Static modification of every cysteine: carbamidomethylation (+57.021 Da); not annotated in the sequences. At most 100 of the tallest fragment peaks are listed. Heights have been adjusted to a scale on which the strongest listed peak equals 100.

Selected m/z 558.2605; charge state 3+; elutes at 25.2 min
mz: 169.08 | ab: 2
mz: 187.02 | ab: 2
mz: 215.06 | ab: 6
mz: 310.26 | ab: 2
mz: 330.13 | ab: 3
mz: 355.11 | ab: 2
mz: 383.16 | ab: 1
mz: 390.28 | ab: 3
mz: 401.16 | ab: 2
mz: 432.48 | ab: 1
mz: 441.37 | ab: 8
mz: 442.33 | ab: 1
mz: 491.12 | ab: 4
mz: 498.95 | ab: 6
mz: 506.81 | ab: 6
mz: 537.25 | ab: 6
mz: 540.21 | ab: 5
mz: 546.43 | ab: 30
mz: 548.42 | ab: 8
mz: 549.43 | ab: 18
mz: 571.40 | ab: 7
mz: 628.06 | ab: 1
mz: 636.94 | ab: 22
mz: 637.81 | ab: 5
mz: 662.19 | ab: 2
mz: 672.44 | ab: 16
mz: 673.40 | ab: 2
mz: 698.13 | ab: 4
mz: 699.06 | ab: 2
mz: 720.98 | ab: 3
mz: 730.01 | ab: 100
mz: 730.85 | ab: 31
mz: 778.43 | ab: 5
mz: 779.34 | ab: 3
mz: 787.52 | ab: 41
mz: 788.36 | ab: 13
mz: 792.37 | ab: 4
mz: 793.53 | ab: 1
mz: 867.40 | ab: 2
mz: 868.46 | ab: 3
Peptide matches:
  VDDAM(+15.99)LMFDKTTNR - 55%
  VDDAMLM(+15.99)FDKTTNR - 40%
Localization is not certain.
Neutral mass: 1671.760 Da
Ions assigned for the first candidate: 390.28: y3; 491.12: y4; 441.37: y7^2+; 506.81: y8^2+; 636.94: y10^2+; 672.44: y11^2+; 730.01: y12^2+; 787.52: y13^2+; 215.06: b2; 330.13: b3; 401.16: b4; 792.37: b7; 720.98: y12-18^2+; 778.43: y13-18^2+; 187.02: a2; 793.53: b7 isotope

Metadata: Sampled organism(s): Xenopus laevis. Recorded for this sample: material: oocytes; extract: glutathione pull-down, in-gel tryptic digest. Digestion enzyme: trypsin. These spectra were measured on LTQ Orbitrap Velos. Low-resolution MS/MS; allow 0.5 m/z on fragment masses.